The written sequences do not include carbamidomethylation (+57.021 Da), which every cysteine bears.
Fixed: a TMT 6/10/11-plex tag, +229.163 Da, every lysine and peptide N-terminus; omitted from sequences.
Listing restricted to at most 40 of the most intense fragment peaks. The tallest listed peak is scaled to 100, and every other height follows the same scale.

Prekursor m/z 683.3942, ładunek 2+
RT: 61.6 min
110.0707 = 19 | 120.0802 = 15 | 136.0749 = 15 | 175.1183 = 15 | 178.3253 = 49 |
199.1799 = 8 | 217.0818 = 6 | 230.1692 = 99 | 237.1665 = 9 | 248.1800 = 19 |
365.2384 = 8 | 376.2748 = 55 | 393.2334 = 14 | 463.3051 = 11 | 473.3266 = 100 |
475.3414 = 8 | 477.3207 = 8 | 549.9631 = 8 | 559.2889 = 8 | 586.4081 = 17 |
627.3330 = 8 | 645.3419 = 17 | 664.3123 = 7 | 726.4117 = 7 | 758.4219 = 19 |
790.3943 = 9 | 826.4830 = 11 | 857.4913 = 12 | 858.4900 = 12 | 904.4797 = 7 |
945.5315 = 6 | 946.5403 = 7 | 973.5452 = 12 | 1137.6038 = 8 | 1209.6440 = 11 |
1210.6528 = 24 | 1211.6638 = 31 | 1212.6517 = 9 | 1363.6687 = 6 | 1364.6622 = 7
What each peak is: 376.2748 y1 +K; 463.3051 y2 +S; 826.4830 y5 +SYL; 973.5452 y6 +F; 393.2334 b1 +Y; 627.3330 b3 +FS; 790.3943 b4 +Y; 365.2384 a1; 120.0802 imm. F; 136.0749 imm. Y; 230.1692 intact tag
Peptide call: YFSYLSK
Probability: 0.99
Mods: only the fixed ones
Cleavages seen: 6 of 6
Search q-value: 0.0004
Taxon: Homo sapiens
Neutral mass: 1364.774 Da
Order not shown by the fragments: none

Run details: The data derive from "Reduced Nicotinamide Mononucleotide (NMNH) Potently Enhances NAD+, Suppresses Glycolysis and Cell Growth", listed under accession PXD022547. The sample was taken from Homo sapiens. Sample conditions: material: cultured cells. Protein cleavage by trypsin. Acquired on Orbitrap Fusion Lumos with HCD.